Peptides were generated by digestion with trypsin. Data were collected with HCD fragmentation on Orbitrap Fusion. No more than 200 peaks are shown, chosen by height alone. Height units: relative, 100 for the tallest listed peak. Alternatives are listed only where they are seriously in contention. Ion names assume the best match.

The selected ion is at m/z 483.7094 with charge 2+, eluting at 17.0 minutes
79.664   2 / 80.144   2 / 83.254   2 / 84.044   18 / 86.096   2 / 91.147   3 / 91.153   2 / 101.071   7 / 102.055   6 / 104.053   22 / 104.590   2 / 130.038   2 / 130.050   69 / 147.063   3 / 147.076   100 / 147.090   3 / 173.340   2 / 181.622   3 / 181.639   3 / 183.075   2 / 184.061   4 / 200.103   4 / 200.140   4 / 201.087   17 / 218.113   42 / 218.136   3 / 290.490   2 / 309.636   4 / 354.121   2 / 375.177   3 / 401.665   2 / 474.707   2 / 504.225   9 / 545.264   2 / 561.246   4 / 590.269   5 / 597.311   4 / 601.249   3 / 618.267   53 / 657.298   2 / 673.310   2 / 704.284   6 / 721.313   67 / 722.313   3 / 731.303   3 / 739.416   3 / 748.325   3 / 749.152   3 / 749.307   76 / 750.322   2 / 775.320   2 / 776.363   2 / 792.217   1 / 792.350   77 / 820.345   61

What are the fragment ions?
| m/z | ion |
|---|---|
| 84.044 | Imm-E-H2O |
| 101.071 | Imm-Q |
| 102.055 | Imm-E |
| 104.053 | Imm-M |
| 130.050 | y1-NH3 |
| 147.076 | y1 |
| 200.103 | y2-H2O |
| 201.087 | y2-NH3 |
| 218.113 | y2 |
| 309.636 | b6++ |
| 375.177 | b3 |
| 474.707 | precursor-H2O++ |
| 504.225 | b4 |
| 561.246 | b5 |
| 590.269 | a6 |
| 618.267 | b6 |
| 721.313 | a7 |
| 722.313 | a7 M+1 |
| 731.303 | b7-H2O |
| 749.307 | b7 |
| 792.350 | a8 |
| 820.345 | b8 |

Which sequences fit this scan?
RSMEGGMAQ
Confidence: secure

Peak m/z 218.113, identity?
The m/z 218.113 peak is y2, meaning the last 2 residues (AQ), charge 1+.

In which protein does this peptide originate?
Nucleic acid-binding protein (MGN6.19, F4JXC2), residues 306 to 314 (shared; other genes: 4).